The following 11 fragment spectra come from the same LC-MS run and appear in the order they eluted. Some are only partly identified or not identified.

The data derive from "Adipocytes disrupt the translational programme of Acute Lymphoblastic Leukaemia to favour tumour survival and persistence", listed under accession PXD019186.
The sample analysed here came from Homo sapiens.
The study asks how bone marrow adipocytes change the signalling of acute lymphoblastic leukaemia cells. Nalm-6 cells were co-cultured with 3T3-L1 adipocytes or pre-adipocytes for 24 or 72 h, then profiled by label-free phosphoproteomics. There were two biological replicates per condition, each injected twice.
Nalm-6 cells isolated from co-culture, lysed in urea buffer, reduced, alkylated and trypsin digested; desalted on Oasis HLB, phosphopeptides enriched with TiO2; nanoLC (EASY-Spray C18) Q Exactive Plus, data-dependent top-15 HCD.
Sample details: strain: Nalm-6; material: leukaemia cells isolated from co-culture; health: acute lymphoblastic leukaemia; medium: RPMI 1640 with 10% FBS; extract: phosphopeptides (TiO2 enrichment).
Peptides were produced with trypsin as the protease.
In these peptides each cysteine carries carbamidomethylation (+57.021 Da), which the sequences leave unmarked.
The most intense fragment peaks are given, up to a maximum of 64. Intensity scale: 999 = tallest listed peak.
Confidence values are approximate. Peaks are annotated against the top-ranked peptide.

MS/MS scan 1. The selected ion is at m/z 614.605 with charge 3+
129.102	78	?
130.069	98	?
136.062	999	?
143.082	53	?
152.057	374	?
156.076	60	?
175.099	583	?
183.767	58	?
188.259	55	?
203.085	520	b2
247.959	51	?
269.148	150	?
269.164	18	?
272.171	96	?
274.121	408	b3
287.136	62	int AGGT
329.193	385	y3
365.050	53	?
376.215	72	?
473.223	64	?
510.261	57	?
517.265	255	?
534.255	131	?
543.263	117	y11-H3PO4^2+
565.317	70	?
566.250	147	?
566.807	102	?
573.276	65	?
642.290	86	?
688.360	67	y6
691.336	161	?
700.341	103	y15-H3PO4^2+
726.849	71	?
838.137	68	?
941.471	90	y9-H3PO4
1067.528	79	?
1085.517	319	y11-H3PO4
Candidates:
* MAAAGGTVSGPSS(+79.97)ACKPGR	long shot, 35%
* MAAAGGTVSGPS(+79.97)SACKPGR	long shot, 30%
* MAAAGGTVS(+79.97)GPSSACKPGR	long shot, 25%
Source protein: E3 ubiquitin-protein ligase HECTD1 (HECTD1, Q9ULT8)
Protein positions: 240-258

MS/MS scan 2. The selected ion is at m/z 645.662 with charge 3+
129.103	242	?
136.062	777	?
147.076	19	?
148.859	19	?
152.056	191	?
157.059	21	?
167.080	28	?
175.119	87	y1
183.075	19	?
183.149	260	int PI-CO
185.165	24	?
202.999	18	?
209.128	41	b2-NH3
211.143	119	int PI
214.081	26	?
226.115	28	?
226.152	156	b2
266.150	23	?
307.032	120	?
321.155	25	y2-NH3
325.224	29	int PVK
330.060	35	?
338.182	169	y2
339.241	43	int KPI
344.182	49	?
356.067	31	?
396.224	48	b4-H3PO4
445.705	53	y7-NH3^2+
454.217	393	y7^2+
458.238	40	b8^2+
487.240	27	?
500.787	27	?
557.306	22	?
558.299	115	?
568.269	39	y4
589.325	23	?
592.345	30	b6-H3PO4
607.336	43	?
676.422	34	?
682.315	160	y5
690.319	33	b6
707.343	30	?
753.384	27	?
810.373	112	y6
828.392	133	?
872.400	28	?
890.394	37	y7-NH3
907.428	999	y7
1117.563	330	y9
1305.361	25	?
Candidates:
* KPTS(+79.97)PVKPIPQNTEYR	likely, 80%
* KPT(+79.97)SPVKPIPQNTEYR	long shot, 20%
Source protein: Adenomatous polyposis coli protein (APC, P25054)
Protein positions: 1771-1786

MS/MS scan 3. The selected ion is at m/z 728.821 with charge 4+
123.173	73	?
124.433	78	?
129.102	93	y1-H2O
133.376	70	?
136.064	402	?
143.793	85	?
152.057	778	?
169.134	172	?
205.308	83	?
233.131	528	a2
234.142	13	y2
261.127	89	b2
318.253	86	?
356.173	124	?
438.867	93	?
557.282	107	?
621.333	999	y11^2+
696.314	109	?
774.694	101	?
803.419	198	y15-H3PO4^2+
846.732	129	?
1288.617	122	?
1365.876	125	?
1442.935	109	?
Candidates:
* M(+15.99)ITNSLNHDS(+79.97)PPST(+79.97)PPRRPDTSTSK	long shot, 30%
* M(+15.99)ITNSLNHDS(+79.97)PPS(+79.97)TPPRRPDTSTSK	long shot, 10%
* M(+15.99)ITNS(+79.97)LNHDSPPST(+79.97)PPRRPDTSTSK	long shot, 5%
* M(+15.99)IT(+79.97)NSLNHDSPPST(+79.97)PPRRPDTSTSK	long shot, 5%
* another sequence or form	toss-up, 50%

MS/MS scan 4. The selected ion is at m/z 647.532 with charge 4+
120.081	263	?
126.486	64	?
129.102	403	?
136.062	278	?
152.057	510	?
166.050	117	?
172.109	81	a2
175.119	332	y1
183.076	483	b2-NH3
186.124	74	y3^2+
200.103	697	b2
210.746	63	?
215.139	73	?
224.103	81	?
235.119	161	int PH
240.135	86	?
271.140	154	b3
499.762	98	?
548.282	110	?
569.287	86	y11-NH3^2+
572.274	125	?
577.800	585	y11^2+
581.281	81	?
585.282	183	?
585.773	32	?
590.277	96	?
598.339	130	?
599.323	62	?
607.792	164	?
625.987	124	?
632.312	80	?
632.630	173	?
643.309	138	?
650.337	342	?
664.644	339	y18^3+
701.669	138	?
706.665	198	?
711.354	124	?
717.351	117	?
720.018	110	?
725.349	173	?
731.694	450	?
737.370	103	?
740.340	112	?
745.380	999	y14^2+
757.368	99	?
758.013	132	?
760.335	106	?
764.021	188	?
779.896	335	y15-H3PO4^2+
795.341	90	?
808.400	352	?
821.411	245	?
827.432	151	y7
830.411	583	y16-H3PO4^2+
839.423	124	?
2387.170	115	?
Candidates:
* AQATGS(+79.97)PHTS(+79.97)PTHGGGRPMPMPVR	likely, 80%
* AQAT(+79.97)GSPHTS(+79.97)PTHGGGRPMPMPVR	long shot, 10%
* another sequence or form	long shot, 10%
Source protein: Dystrobrevin beta (DTNB, O60941)
Protein positions: 526-549

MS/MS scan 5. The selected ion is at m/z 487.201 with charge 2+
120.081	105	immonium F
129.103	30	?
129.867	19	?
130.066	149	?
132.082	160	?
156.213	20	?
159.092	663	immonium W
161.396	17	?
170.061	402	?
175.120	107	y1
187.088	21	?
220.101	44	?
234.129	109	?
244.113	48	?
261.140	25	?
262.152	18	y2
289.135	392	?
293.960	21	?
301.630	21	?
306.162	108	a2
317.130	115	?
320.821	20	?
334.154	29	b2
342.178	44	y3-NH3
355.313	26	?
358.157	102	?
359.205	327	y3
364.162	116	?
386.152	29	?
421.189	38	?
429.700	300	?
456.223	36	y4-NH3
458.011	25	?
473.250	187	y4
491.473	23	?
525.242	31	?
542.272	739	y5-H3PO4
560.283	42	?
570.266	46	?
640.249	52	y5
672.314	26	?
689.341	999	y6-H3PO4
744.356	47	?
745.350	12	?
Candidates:
* WFS(+79.97)NPSR	near certain, 99%
Mods: phosphorylation on S3
Monoisotopic mass: 972.3855 Da
Share of listed intensity explained: 58%
Source protein: Eukaryotic translation initiation factor 4E transporter (EIF4ENIF1, Q9NRA8)
Protein positions: 340-346
Stretches of unproven order: W1-F2

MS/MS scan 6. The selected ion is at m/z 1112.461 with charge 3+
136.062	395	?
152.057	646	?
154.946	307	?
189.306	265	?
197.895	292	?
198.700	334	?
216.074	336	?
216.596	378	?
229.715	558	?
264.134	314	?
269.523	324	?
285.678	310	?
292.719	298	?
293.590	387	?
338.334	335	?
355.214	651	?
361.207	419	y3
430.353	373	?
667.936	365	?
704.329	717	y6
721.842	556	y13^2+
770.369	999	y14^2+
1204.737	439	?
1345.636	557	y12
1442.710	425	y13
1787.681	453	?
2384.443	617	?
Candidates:
* TEQDPNCSEPDAEGVS(+79.97)PPPVESQTPMDVDK	long shot, 30%
* TEQDPNCS(+79.97)EPDAEGVSPPPVESQTPMDVDK	long shot, 15%
* T(+79.97)EQDPNCSEPDAEGVSPPPVESQTPMDVDK	long shot, 10%
* another sequence or form	toss-up, 45%

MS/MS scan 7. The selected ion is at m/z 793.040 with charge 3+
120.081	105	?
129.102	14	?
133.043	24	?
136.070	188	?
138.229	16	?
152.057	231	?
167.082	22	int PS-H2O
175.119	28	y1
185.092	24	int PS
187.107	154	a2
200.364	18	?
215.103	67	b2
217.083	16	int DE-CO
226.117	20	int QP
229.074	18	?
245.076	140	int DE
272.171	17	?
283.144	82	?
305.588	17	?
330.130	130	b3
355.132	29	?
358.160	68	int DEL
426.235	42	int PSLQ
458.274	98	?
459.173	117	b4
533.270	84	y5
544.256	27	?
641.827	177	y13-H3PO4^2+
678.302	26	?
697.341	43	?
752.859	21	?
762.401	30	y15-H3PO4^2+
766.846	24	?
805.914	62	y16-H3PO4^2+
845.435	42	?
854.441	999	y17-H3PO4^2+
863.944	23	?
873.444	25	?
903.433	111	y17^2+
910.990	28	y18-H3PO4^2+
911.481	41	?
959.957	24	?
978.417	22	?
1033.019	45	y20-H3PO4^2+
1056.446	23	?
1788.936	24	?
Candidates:
* DVDELPSLQPSVGS(+79.97)PSRPSSSR	toss-up, 60%
* DVDELPSLQPS(+79.97)VGSPSRPSSSR	long shot, 25%
* another sequence or form	long shot, 15%
Source protein: Striatin (STRN, O43815)
Protein positions: 363-384

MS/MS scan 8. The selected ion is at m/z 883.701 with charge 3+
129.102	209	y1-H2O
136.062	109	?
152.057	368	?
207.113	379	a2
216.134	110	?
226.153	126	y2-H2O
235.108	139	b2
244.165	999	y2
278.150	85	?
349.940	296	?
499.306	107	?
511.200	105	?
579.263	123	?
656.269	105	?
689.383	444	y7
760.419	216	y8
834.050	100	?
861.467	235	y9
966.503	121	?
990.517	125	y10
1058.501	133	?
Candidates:
* SFS(+79.97)KEELM(+15.99)SS(+79.97)DLEETAGSTSIPK	long shot, 30%
* SFS(+79.97)KEELM(+15.99)S(+79.97)SDLEETAGSTSIPK	long shot, 30%
* SFSKEELM(+15.99)S(+79.97)S(+79.97)DLEETAGSTSIPK	long shot, 25%
* another sequence or form	long shot, 15%
Source protein: Nucleolar protein 56 (NOP56, O00567)
Protein positions: 511-533

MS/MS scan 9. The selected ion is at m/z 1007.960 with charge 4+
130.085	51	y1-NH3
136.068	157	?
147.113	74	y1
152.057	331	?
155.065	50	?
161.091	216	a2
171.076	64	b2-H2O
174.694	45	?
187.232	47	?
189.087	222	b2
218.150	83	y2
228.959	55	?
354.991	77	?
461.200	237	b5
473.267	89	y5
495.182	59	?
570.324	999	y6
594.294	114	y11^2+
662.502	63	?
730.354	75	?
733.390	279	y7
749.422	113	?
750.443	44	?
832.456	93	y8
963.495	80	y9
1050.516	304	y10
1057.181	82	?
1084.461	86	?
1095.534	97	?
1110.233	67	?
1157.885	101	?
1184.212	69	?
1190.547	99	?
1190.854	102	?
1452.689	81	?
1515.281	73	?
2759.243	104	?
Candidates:
* TSSNASTISGRLS(+79.97)PIMTEQDDLGEGDVHSMVYPPSAAK	toss-up, 55%
* TSSNASTIS(+79.97)GRLSPIMTEQDDLGEGDVHSMVYPPSAAK	long shot, 10%
* TSSNASTISGRLSPIMT(+79.97)EQDDLGEGDVHSMVYPPSAAK	long shot, 5%
* TSSNAST(+79.97)ISGRLSPIMTEQDDLGEGDVHSMVYPPSAAK	long shot, 5%
* another sequence or form	long shot, 25%
Source protein: Forkhead box protein O1 (FOXO1, Q12778)
Protein positions: 317-354

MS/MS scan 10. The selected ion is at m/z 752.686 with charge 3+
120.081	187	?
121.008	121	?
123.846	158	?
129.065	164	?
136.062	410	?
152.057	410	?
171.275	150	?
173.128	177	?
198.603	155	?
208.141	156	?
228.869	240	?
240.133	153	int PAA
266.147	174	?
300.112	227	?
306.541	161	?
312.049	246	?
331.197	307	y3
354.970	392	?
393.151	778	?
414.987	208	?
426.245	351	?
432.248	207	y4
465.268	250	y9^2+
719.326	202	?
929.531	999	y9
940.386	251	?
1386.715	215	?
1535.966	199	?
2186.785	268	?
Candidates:
* DSMNATSTPAALS(+79.97)PSVLTTPSK	toss-up, 40%
* DSMNATST(+79.97)PAALSPSVLTTPSK	long shot, 10%
* another sequence or form	toss-up, 50%

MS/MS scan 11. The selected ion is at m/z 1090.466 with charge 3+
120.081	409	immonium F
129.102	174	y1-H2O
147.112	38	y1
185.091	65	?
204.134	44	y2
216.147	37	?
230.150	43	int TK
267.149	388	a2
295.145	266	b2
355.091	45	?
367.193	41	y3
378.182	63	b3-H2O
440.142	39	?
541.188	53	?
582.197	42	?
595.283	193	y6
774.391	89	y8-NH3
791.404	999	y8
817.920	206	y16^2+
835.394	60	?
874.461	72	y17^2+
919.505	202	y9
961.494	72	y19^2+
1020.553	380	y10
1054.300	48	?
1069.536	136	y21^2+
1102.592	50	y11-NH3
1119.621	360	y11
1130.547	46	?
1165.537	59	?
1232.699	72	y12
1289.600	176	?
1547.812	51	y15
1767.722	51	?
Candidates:
* FFTTGS(+79.97)DS(+79.97)ESESSLSGEELVTKPVGGNYGK	long shot, 30%
* FFT(+79.97)TGS(+79.97)DSESESSLSGEELVTKPVGGNYGK	long shot, 15%
* FFTT(+79.97)GS(+79.97)DSESESSLSGEELVTKPVGGNYGK	long shot, 15%
* FFT(+79.97)TGSDS(+79.97)ESESSLSGEELVTKPVGGNYGK	long shot, 10%
* another sequence or form	long shot, 30%